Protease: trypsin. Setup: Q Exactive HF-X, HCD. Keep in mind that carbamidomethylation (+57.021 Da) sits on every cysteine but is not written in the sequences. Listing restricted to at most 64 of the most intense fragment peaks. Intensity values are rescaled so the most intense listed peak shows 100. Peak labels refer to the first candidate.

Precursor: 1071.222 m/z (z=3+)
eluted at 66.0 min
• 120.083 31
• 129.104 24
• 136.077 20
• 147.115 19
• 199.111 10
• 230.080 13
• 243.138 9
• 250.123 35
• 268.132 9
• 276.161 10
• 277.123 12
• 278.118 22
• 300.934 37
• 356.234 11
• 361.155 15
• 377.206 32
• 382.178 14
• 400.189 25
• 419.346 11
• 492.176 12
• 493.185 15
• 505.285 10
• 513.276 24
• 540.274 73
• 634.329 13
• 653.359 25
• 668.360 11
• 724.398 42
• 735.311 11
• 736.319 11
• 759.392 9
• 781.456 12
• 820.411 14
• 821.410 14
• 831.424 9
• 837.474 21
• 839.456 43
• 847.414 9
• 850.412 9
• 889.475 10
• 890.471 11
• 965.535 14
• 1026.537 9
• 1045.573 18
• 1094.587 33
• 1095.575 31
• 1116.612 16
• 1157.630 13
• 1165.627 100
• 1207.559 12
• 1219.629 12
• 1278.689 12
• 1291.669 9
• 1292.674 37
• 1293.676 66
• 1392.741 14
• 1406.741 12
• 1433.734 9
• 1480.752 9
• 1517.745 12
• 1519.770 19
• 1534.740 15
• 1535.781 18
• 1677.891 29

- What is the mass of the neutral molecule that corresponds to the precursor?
  By the relation M = (m/z − 1.00728) × 3, M is 3210.644 Da.

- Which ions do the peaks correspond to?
  120.083,F immonium
129.104,y(1)-H2O
136.077,Y immonium
147.115,y(1)
199.111,internal TP
276.161,y(2)
277.123,internal FE
356.234,b(3)
377.206,y(3)
400.189,internal PTSN
505.285,b(9)-NH3^2
513.276,internal PTSNI
540.274,y(4)
653.359,y(5)
668.360,b(6)-NH3
724.398,y(6)
759.392,b(13)-NH3^2
781.456,b(7)-NH3
837.474,y(7)
839.456,y(15)^2
965.535,y(8)
1094.587,y(9)
1157.630,b(10)
1165.627,y(10)
1278.689,y(11)
1392.741,y(12)
1433.734,b(12)
1517.745,b(13)-NH3
1534.740,b(13)
1677.891,y(15)

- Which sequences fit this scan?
  QKVTDLLNNMFETPTSNIAEQIAIYTEK (prob. 90%)

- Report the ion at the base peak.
  m/z 1165.627 is labelled y(10), which refers to the last 10 residues (AEQIAIYTEK), charge 1+.

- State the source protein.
  Pyruvate dehydrogenase E1 component subunit alpha (pdhA, A0A1D2LH44, Brochothrix thermosphacta), residues 341 to 368.

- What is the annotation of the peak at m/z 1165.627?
  m/z 1165.627 is labelled y(10), which refers to the last 10 residues (AEQIAIYTEK), charge 1+.

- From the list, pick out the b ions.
  b3, b10, b12 and b13.